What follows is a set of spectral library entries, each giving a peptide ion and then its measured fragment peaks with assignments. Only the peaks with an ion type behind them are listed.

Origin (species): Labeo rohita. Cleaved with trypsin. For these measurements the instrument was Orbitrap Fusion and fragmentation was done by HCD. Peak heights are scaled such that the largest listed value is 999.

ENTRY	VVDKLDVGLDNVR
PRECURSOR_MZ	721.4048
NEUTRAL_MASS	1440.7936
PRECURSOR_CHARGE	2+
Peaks
171.148(441) = a2
175.117(120) = y1
199.142(161) = b2
244.127(463) = DK internal
257.159(93) = y2-NH3
314.168(78) = b3
357.210(86) = DKL internal
388.227(209) = y3
442.261(102) = b4
503.257(89) = y4
537.333(109) = b5-H2O
555.345(249) = b5
564.816(242) = y10^2
622.328(275) = y11^2
670.372(168) = b6
673.356(706) = y6
712.883(101) = parent-NH3^2
769.436(85) = b7
772.423(582) = y7
887.449(999) = y8
1000.531(851) = y9
1128.628(118) = y10
1243.651(384) = y11
Probability correct: 99%

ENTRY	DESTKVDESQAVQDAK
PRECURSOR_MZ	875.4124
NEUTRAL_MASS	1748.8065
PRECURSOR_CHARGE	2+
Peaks
129.100(636) = y1-H2O
130.084(105) = y1-NH3
147.110(275) = y1
217.077(111) = a2
218.147(528) = y2
230.147(246) = TK internal
245.073(280) = b2
314.093(201) = b3-H2O
317.177(165) = STK internal
332.105(125) = b3
333.173(265) = y3
386.201(110) = SQAV internal
415.141(344) = b4-H2O
444.201(203) = y4-NH3
461.230(476) = y4
560.295(265) = y5
561.244(178) = b5
631.333(191) = y6
642.299(180) = b6-H2O
659.326(258) = y12^2
660.309(390) = b6
709.847(313) = y13^2
753.361(379) = y14^2
775.339(184) = b7
817.887(163) = y15^2
818.383(206) = y15^2 M+1
866.396(306) = parent-H2O^2
866.885(410) = parent-NH3^2
1090.480(999) = y10
1119.466(143) = b10
1189.551(775) = y11
1289.569(241) = b12
1532.637(108) = b14
Probability correct: 99%

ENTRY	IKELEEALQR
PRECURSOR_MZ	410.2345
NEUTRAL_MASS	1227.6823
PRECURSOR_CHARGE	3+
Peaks
102.054(339) = Imm-E
158.091(118) = y1-NH3
175.118(999) = y1
286.148(208) = y2-NH3
303.176(475) = y2
371.227(118) = b3
416.260(522) = y3
487.296(481) = y4
500.267(90) = KELE internal
598.326(113) = y5-H2O
616.339(247) = y5
Probability correct: 98%